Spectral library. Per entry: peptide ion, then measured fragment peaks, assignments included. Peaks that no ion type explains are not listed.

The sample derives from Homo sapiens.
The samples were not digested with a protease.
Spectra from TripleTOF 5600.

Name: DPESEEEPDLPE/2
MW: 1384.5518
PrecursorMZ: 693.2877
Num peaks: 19
148.062 4 y1+
213.086 11 b2+
227.101 8 y2-H2O+
245.112 100 y2+
259.094 6 int(EE)
324.120 5 b3-H2O+
342.142 8 b3+
411.151 10 b4-H2O+
540.213 3 b5-H2O+
558.204 13 b5+
572.224 8 int(PESEE)
669.251 6 b6-H2O+
687.248 13 b6+
701.265 16 int(PESEEE)
798.281 6 b7-H2O+
816.296 27 b7+
1028.378 9 b9+
1123.442 12 b10-H2O+
1141.463 54 b10+
Confidence in the match: secure, 99%